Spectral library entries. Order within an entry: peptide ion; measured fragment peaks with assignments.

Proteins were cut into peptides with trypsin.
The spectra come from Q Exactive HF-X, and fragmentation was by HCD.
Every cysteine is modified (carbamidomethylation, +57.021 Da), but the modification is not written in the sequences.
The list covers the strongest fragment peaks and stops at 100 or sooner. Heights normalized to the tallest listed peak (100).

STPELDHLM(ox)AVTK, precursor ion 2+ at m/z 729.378
(116.07, 6)
(120.08, 4)
(129.10, 24) (y1-H2O)
(130.09, 3) (y1-NH3)
(136.08, 6)
(143.08, 9)
(147.12, 12) (y1)
(161.09, 11) (a2)
(175.12, 13)
(185.13, 3)
(185.17, 6)
(189.09, 11) (b2)
(199.11, 6)
(201.13, 3)
(213.16, 4)
(217.08, 6)
(219.08, 4)
(223.11, 43)
(227.11, 16)
(230.15, 3) (y2-H2O)
(231.10, 4)
(244.10, 4)
(248.16, 18) (y2)
(251.11, 20)
(253.10, 3)
(274.11, 3)
(276.17, 4)
(288.21, 3)
(300.96, 3)
(302.10, 3)
(318.15, 3) (internal M(ox)AV)
(320.13, 6)
(338.14, 8)
(340.19, 4) (internal PEL)
(347.24, 3) (y3)
(357.14, 6)
(368.73, 6)
(375.16, 3)
(389.26, 7)
(418.27, 5) (y4)
(449.17, 4)
(455.22, 8) (internal PELD)
(456.22, 6)
(462.23, 3)
(470.27, 3)
(497.30, 4)
(522.29, 4) (y9^2+)
(526.32, 7)
(527.30, 3)
(536.76, 3)
(552.82, 3)
(561.83, 3)
(565.32, 3)
(586.82, 3) (y10^2+)
(587.32, 3) (y10^2+ 13C)
(589.23, 6)
(596.34, 5)
(603.34, 33) (y11-CH4SO^2+)
(605.34, 13)
(607.24, 9)
(626.33, 5) (y11-H2O^2+)
(635.34, 81) (y11^2+)
(639.40, 3)
(676.34, 3)
(678.41, 4)
(685.86, 3) (y12^2+)
(686.36, 3) (y12^2+ 13C)
(688.31, 3)
(697.38, 7) (parent-CH4SO^2+)
(706.31, 5)
(711.37, 3)
(712.39, 6)
(720.37, 8) (parent-H2O^2+)
(721.38, 8)
(736.46, 100)
(751.46, 3) (y7-CH4SO)
(782.36, 14)
(787.40, 3)
(815.46, 7) (y7)
(835.53, 15)
(862.41, 9)
(866.49, 4) (y8-CH4SO)
(881.42, 4)
(930.48, 8) (y8)
(931.49, 3)
(936.58, 11)
(993.60, 29)
(996.47, 3)
(1022.51, 5)
(1043.57, 8) (y9)
(1067.50, 3)
(1074.57, 3)
(1122.64, 13)
(1172.60, 4)
(1182.53, 11)
(1191.66, 3)
(1205.68, 4) (y11-CH4SO)
(1209.67, 25)
(1210.61, 3)
(1269.67, 9) (y11)
Certainty: very strong

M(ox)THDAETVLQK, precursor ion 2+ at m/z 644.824
(101.07, 14) (imm. Q)
(110.07, 18) (imm. H)
(120.08, 11)
(129.10, 77) (y1-H2O)
(130.09, 28) (y1-NH3)
(136.08, 5)
(141.10, 33)
(147.11, 62) (y1)
(157.10, 5)
(169.10, 40)
(171.11, 6)
(175.12, 9)
(191.12, 15)
(204.14, 8)
(218.15, 13)
(219.12, 16)
(221.10, 7) (a2)
(228.14, 6)
(240.14, 11)
(242.15, 14)
(249.09, 9) (b2)
(250.12, 13)
(253.10, 10)
(257.16, 20) (y2-H2O)
(258.15, 34) (y2-NH3)
(270.18, 5)
(275.18, 25) (y2)
(283.14, 74)
(283.18, 7)
(300.91, 6)
(300.95, 12)
(301.19, 78)
(342.13, 13) (b6-H2O^2+)
(386.15, 9) (b3)
(388.26, 23) (y3)
(402.24, 9)
(418.21, 41)
(429.18, 12)
(442.19, 8) (b8-H2O^2+)
(446.21, 26)
(470.25, 6)
(478.26, 5)
(478.76, 8)
(501.18, 10) (b4)
(503.29, 11)
(508.22, 6)
(515.33, 11)
(520.78, 64) (y9^2+)
(526.22, 8)
(535.31, 12)
(544.23, 13)
(571.30, 12) (y10^2+)
(572.22, 7) (b5)
(573.79, 6)
(582.29, 7)
(588.38, 10) (y5)
(590.30, 10)
(599.31, 6)
(603.81, 7)
(604.31, 7)
(608.84, 6)
(612.82, 48) (parent-CH4SO^2+)
(616.35, 13)
(618.32, 8)
(626.33, 7)
(626.83, 7)
(627.41, 12)
(635.35, 21)
(635.83, 42)
(636.32, 24)
(636.80, 14)
(701.26, 11) (b6)
(747.37, 5)
(766.38, 6)
(784.30, 12) (b7-H2O)
(787.33, 5)
(788.46, 13) (y7)
(800.39, 6)
(802.31, 17) (b7)
(826.41, 5)
(837.38, 8) (b8-CH4SO)
(841.47, 6)
(844.42, 100)
(883.37, 26) (b8-H2O)
(901.38, 31) (b8)
(903.49, 24) (y8)
(904.49, 7)
(939.47, 5)
(950.47, 6) (b9-CH4SO)
(955.51, 6)
(956.51, 11)
(1007.48, 19)
(1014.47, 23) (b9)
(1040.56, 13) (y9)
(1042.53, 6)
(1070.57, 6)
(1121.53, 28)
(1141.60, 11) (y10)
(1142.55, 9)
(1192.57, 15)
Certainty: very strong

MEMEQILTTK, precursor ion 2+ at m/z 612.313
(101.07, 7) (imm. Q)
(102.06, 9) (imm. E)
(104.05, 58) (imm. M)
(110.07, 4)
(115.02, 7)
(120.08, 55)
(129.10, 34) (y1-H2O)
(130.09, 10) (y1-NH3)
(136.08, 50)
(143.12, 4)
(147.11, 20) (y1)
(159.08, 4)
(160.04, 24)
(167.08, 8)
(170.07, 12)
(175.12, 6)
(185.09, 5)
(185.17, 5)
(187.11, 5)
(188.08, 32)
(197.13, 4)
(203.07, 4)
(208.06, 4)
(212.10, 6)
(213.16, 4)
(214.09, 5)
(215.09, 7)
(215.14, 6)
(217.14, 5)
(230.12, 5)
(233.10, 85) (a2)
(240.14, 4)
(242.15, 5)
(243.08, 4) (b2-H2O)
(248.16, 13) (y2)
(251.06, 19)
(258.11, 5)
(261.09, 87) (b2)
(262.09, 7)
(270.18, 7)
(274.11, 4)
(283.15, 24)
(289.17, 6)
(299.18, 4)
(300.95, 4)
(302.09, 7)
(319.11, 5)
(325.19, 4)
(344.07, 100)
(347.11, 6)
(349.21, 29) (y3)
(353.22, 5)
(371.20, 4) (internal EQI)
(375.11, 7)
(376.14, 13)
(382.21, 6)
(389.16, 13) (internal MEQ)
(391.24, 21)
(392.13, 9) (b3)
(399.23, 6)
(400.23, 8)
(404.13, 11)
(436.24, 22)
(458.18, 4)
(462.30, 28) (y4)
(466.31, 4)
(473.15, 12)
(481.28, 6)
(482.27, 4) (y8^2+)
(491.17, 4)
(495.30, 4)
(499.30, 4)
(500.19, 4)
(502.24, 7) (internal MEQI)
(519.33, 5)
(549.32, 15)
(575.38, 14) (y5)
(594.36, 5)
(615.33, 5)
(617.33, 4)
(636.35, 51)
(686.43, 6)
(703.45, 20) (y6)
(704.44, 4)
(731.39, 4)
(735.43, 12)
(742.39, 4)
(744.41, 4)
(761.44, 11)
(763.39, 4)
(767.39, 4)
(775.42, 4)
(778.44, 4)
(814.48, 6) (y7-H2O)
(822.46, 28)
(832.49, 33) (y7)
(908.51, 10)
(963.53, 58) (y8)
(1074.57, 6) (y9-H2O)
(1092.58, 18) (y9)
Certainty: very strong

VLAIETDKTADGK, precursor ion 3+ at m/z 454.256
(102.06, 7) (imm. E)
(104.05, 3)
(120.08, 100)
(129.10, 40) (y1-H2O)
(130.05, 2)
(130.09, 25) (y1-NH3)
(147.11, 38) (y1)
(154.10, 19)
(155.08, 8)
(157.14, 38)
(182.10, 19)
(183.08, 5)
(185.13, 18)
(185.17, 38) (a2)
(186.13, 3) (y2-H2O)
(187.07, 5)
(187.11, 2) (y2-NH3)
(191.12, 92)
(204.14, 23) (y2)
(209.10, 2)
(213.16, 13) (b2)
(215.14, 4)
(216.10, 3)
(219.12, 18)
(226.09, 2)
(226.12, 7)
(230.15, 2)
(243.14, 4)
(244.10, 14) (internal ADG)
(244.13, 5)
(245.12, 2)
(248.16, 8)
(262.15, 18)
(263.11, 3)
(282.15, 2)
(284.20, 2) (b3)
(300.93, 2)
(311.14, 6)
(314.18, 2) (internal AIE)
(319.16, 2) (y3)
(333.16, 2)
(335.20, 28)
(357.18, 7)
(368.16, 11)
(369.14, 5)
(390.20, 3) (y4)
(391.16, 2)
(409.21, 13) (y8-H2O^2+)
(411.21, 3)
(418.22, 3) (y8^2+)
(419.72, 4)
(423.21, 3)
(426.21, 2)
(444.22, 3)
(445.20, 3)
(445.71, 2)
(448.28, 17)
(459.23, 2)
(462.21, 2)
(466.26, 2)
(471.21, 11)
(473.73, 6) (y9-H2O^2+)
(482.74, 7) (y9^2+)
(491.25, 5) (y5)
(499.20, 22)
(527.25, 2)
(530.27, 2) (y10-H2O^2+)
(536.29, 2)
(537.29, 2)
(539.28, 8) (y10^2+)
(540.26, 3)
(559.32, 3)
(565.79, 3) (y11-H2O^2+)
(574.80, 12) (y11^2+)
(577.33, 16)
(597.28, 12)
(618.28, 6)
(619.36, 4)
(631.35, 5) (y12^2+)
(632.28, 2)
(646.27, 9)
(655.35, 2)
(673.36, 3)
(674.35, 11)
(691.37, 84)
(702.34, 3)
(708.31, 5)
(726.32, 8)
(734.38, 4) (y7)
(743.33, 2)
(761.31, 20)
(779.32, 3)
(821.41, 4)
(835.43, 12) (y8)
(838.44, 9)
(849.41, 2)
(945.47, 4)
(946.46, 7) (y9-H2O)
(964.47, 16) (y9)
(1077.55, 2) (y10)
Certainty: very strong